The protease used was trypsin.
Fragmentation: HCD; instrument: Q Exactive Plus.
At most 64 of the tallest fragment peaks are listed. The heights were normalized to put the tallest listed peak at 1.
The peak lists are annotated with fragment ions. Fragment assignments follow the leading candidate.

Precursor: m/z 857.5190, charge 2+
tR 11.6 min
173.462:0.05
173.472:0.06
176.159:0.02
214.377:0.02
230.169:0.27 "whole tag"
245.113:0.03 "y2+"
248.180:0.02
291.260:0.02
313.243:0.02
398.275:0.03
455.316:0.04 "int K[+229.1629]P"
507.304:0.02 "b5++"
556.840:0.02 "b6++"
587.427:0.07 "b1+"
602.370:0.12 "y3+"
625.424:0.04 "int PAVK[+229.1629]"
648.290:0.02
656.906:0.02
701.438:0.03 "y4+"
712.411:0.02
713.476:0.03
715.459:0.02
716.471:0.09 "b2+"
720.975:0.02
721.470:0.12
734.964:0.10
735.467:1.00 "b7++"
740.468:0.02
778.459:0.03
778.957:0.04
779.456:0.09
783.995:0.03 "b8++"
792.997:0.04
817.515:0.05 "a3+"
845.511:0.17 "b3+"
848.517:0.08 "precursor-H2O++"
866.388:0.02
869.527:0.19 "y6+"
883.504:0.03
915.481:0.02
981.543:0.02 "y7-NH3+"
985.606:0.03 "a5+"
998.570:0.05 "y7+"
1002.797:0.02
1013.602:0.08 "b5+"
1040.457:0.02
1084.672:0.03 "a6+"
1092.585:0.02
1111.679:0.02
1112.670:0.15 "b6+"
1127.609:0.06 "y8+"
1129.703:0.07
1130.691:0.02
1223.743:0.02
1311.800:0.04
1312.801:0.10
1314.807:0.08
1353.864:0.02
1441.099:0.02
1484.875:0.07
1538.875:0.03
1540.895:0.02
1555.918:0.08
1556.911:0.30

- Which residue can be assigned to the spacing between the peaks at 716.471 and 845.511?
  Gap: 129.040 | Match: glutamate (E) | Residue mass: 129.043

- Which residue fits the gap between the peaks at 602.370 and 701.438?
  The separation is 99.068, consistent with valine (V) at residue mass 99.068.

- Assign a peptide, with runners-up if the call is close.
  [+229.1629]-K[+229.1629]EEPAVK[+229.1629]PE
Confidence in the match: 0.99
Close rivals: n/a

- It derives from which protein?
  Meiotic expression up-regulated protein 6 PH domain-containing protein (CTHT_0073550, G0SHV9, Chaetomium thermophilum), residues 560 to 568.